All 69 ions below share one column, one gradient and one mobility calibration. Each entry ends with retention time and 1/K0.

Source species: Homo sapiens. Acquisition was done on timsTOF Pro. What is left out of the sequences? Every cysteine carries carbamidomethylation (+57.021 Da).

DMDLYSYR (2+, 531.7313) RT 48.9 min; 1/K0 = 0.883
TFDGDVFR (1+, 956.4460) RT 46.0 min; 1/K0 = 1.108
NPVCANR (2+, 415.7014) RT 3.5 min; 1/K0 = 0.770
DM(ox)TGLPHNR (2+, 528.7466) RT 15.8 min; 1/K0 = 0.866
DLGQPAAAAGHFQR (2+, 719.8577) RT 35.7 min; 1/K0 = 1.070
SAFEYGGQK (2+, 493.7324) RT 25.1 min; 1/K0 = 0.824
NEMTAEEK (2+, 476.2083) RT 7.6 min; 1/K0 = 0.801
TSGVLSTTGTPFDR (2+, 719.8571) RT 51.6 min; 1/K0 = 0.982
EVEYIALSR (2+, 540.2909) RT 47.0 min; 1/K0 = 0.883
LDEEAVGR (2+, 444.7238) RT 22.5 min; 1/K0 = 0.802
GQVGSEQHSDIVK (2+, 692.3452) RT 18.8 min; 1/K0 = 0.984
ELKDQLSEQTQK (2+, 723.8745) RT 25.2 min; 1/K0 = 0.973
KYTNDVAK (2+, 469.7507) RT 0.1 min; 1/K0 = 0.821
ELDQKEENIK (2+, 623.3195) RT 18.6 min; 1/K0 = 0.937
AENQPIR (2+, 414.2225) RT 5.2 min; 1/K0 = 0.758
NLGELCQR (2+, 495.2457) RT 28.2 min; 1/K0 = 0.848
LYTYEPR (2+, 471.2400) RT 31.1 min; 1/K0 = 0.867
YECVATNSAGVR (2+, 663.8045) RT 27.7 min; 1/K0 = 0.948
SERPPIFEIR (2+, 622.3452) RT 46.8 min; 1/K0 = 0.948
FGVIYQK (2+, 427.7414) RT 37.2 min; 1/K0 = 0.790
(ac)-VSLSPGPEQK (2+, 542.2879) RT 10.3 min; 1/K0 = 0.868
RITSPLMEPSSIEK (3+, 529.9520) RT 45.7 min; 1/K0 = 0.807
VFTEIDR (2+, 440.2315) RT 33.1 min; 1/K0 = 0.804
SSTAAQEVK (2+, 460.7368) RT 0.8 min; 1/K0 = 0.787
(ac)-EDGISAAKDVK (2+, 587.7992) RT 31.8 min; 1/K0 = 0.903
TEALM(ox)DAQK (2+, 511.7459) RT 16.0 min; 1/K0 = 0.853
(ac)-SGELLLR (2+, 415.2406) RT 40.9 min; 1/K0 = 0.799
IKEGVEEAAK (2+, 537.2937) RT 14.6 min; 1/K0 = 0.864
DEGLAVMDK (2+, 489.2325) RT 39.3 min; 1/K0 = 0.830
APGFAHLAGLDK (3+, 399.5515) RT 46.2 min; 1/K0 = 0.763
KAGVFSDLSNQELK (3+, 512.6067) RT 45.3 min; 1/K0 = 0.804
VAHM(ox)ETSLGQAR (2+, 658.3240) RT 16.5 min; 1/K0 = 0.943
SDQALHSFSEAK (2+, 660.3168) RT 25.8 min; 1/K0 = 0.974
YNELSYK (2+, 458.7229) RT 27.1 min; 1/K0 = 0.809
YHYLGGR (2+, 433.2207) RT 16.7 min; 1/K0 = 0.787
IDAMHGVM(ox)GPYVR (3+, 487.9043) RT 41.9 min; 1/K0 = 0.814
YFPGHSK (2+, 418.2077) RT 7.2 min; 1/K0 = 0.789
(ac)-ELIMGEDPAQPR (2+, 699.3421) RT 61.8 min; 1/K0 = 0.964
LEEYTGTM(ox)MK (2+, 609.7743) RT 30.2 min; 1/K0 = 0.920
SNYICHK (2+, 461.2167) RT 0.9 min; 1/K0 = 0.796
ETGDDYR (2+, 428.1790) RT 3.2 min; 1/K0 = 0.786
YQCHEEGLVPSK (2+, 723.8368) RT 26.3 min; 1/K0 = 1.000
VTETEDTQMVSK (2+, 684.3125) RT 26.5 min; 1/K0 = 0.961
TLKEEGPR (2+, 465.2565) RT 4.0 min; 1/K0 = 0.826
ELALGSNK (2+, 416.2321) RT 22.7 min; 1/K0 = 0.765
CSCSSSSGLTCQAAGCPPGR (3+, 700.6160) RT 30.0 min; 1/K0 = 0.933
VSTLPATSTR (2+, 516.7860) RT 25.4 min; 1/K0 = 0.851
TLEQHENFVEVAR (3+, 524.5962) RT 39.1 min; 1/K0 = 0.829
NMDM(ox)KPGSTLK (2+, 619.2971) RT 17.7 min; 1/K0 = 0.923
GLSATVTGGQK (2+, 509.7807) RT 49.4 min; 1/K0 = 0.863
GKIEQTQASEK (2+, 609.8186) RT 0.2 min; 1/K0 = 0.893
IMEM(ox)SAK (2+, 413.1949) RT 8.5 min; 1/K0 = 0.794
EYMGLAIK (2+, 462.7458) RT 48.3 min; 1/K0 = 0.840
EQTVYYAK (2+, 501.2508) RT 22.5 min; 1/K0 = 0.869
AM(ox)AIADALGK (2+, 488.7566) RT 35.1 min; 1/K0 = 0.847
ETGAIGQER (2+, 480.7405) RT 13.2 min; 1/K0 = 0.823
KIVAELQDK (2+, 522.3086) RT 23.1 min; 1/K0 = 0.866
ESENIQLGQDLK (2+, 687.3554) RT 64.8 min; 1/K0 = 0.961
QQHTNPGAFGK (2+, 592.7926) RT 12.8 min; 1/K0 = 0.896
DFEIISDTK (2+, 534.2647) RT 52.6 min; 1/K0 = 0.866
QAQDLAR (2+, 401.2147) RT 6.1 min; 1/K0 = 0.769
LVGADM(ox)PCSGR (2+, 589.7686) RT 23.2 min; 1/K0 = 0.878
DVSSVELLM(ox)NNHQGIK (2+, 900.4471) RT 47.7 min; 1/K0 = 1.152
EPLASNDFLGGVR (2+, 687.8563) RT 59.5 min; 1/K0 = 0.976
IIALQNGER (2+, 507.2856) RT 48.1 min; 1/K0 = 0.851
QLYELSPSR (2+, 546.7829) RT 39.2 min; 1/K0 = 0.887
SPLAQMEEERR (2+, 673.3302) RT 29.5 min; 1/K0 = 0.976
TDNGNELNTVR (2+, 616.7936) RT 24.8 min; 1/K0 = 0.912
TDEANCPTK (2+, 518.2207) RT 0.5 min; 1/K0 = 0.811